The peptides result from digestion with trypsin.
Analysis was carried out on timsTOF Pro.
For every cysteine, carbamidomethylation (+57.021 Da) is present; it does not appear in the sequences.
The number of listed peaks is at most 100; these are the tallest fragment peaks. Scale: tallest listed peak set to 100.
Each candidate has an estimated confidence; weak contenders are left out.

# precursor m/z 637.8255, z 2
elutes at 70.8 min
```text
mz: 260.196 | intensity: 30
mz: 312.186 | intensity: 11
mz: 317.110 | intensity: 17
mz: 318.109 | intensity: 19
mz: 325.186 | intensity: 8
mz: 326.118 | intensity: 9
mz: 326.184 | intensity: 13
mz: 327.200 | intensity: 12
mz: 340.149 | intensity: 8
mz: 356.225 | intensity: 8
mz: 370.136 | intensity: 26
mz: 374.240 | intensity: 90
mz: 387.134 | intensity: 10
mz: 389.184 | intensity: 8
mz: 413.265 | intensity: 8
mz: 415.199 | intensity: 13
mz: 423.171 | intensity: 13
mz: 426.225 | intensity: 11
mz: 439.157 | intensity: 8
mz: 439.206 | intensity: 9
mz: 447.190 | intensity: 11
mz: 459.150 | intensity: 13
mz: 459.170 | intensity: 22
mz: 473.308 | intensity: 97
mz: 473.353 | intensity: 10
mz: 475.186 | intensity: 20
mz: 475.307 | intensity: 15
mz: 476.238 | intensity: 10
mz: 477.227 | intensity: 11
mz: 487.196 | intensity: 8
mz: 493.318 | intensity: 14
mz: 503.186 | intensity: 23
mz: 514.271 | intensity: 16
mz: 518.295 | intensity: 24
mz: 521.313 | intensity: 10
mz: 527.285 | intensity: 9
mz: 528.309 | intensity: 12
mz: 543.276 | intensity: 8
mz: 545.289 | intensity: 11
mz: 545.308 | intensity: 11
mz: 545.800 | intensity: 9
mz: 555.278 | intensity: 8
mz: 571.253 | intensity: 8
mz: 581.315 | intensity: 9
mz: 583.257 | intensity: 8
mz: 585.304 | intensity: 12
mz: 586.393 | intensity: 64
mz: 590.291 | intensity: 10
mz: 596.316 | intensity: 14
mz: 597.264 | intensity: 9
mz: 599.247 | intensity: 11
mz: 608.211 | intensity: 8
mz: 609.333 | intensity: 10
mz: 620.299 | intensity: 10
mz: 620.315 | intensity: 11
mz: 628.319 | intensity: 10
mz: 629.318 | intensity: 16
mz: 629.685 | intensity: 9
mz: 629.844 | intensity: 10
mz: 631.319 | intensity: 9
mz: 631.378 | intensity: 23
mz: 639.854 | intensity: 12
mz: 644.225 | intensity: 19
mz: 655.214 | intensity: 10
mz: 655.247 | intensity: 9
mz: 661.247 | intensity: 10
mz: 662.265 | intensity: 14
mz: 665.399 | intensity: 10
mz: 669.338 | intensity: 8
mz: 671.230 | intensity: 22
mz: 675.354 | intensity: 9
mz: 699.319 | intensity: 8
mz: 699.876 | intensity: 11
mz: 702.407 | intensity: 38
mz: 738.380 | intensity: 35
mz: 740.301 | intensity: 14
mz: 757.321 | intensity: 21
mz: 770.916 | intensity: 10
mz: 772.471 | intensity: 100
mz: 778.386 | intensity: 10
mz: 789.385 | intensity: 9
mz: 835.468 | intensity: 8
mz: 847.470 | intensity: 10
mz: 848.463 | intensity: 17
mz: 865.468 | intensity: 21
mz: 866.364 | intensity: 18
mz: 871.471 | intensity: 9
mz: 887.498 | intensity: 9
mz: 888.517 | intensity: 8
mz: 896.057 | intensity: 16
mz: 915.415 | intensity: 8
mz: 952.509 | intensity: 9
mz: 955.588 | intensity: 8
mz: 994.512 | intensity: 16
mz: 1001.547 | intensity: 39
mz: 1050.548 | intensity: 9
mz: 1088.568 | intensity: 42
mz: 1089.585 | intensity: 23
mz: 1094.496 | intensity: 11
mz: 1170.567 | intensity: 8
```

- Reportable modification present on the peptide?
  None.

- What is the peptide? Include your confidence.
  DASNDWLVNLK (very strong)

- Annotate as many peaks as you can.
  y2 (260.196), int SND (317.110), int LVN (327.200), b4-H2O (370.136), y3 (374.240), int DWL (415.199), y4 (473.308), int SNDW (503.186), y5 (586.393), y6 (772.471), y7 (887.498), y8 (1001.547), y9 (1088.568)